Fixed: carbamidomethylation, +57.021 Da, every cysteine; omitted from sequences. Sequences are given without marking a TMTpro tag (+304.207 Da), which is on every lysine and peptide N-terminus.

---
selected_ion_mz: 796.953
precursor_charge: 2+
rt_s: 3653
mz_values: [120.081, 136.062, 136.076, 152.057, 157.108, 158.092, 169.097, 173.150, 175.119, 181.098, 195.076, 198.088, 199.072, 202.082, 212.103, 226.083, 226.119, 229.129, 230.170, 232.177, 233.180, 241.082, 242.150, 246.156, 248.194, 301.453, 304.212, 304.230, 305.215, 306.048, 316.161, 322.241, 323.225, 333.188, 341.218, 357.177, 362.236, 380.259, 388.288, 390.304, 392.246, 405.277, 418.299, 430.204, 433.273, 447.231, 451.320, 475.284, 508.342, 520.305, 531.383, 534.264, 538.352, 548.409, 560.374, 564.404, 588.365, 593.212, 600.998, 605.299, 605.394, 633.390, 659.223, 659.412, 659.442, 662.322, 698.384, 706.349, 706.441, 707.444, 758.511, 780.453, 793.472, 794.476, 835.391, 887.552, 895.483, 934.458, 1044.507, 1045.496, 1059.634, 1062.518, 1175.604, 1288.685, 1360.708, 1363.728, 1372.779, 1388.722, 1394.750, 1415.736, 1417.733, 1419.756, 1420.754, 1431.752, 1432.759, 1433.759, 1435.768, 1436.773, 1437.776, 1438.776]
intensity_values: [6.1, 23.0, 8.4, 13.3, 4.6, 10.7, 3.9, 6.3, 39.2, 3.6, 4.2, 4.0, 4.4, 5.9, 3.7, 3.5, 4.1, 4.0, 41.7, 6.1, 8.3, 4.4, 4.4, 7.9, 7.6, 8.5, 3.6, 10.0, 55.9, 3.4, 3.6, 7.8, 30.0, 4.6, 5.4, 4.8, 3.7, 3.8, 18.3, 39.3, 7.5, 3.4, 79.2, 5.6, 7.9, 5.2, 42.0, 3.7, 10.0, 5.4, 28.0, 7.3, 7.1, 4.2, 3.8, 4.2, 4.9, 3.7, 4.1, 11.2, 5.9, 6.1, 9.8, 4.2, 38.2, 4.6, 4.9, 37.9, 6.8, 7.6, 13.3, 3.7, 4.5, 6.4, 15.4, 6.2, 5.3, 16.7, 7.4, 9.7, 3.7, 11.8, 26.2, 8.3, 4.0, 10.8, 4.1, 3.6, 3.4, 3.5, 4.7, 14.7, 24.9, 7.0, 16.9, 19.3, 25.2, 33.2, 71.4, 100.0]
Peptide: LLQVETASNSAR
Certainty: very strong
Elemental formula: C61[13C]7H118N18[15N]2O23
Matched intensity: 39%
Species: Mus musculus
Assignments:
| m/z | ion |
|---|---|
| 175.119 | y1 |
| 246.156 | y2 |
| 333.188 | y3 |
| 447.231 | y4 |
| 534.264 | y5 |
| 605.299 | y6 |
| 706.349 | y7 |
| 835.391 | y8 |
| 934.458 | y9 |
| 1062.518 | y10 |
| 1175.604 | y11 |
| 418.299 | b1 |
| 531.383 | b2 |
| 659.442 | b3 |
| 758.511 | b4 |
| 887.552 | b5 |
| 1059.634 | b7 |
| 157.108 | y1-18 |
| 158.092 | y1-17 |
| 229.129 | y2-17 |
| 316.161 | y3-17 |
| 430.204 | y4-17 |
| 1044.507 | y10-18 |
| 1045.496 | y10-17 |
| 390.304 | a1 |
| 341.218 | int. LQV |
| 357.177 | int. QVE |
| 305.215 | intact tag |

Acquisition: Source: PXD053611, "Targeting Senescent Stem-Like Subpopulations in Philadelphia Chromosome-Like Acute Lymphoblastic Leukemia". This one is from Mus musculus. Cells were lysed, digested, desalted and labelled with TMT16, then pooled. The pool was separated by high-pH HPLC into 40 fractions concatenated to 20. Phosphopeptides were enriched with TiO2 and analysed on a Q Exactive HF. The sample: run type: fraction series; material: leukemia cells from xenograft; health: CRLF2-rearranged Ph-like B-cell acute lymphoblastic leukemia; treatment: ruxolitinib in vivo; extract: TiO2 phosphopeptide enrichment; mixed channels: ruxolitinib 0, 3, 7, 28, 56 days in two xenograft models; fraction: 13. Proteins were subjected to digestion with trypsin. The instrument in this experiment was Q Exactive HF; ions were fragmented by HCD.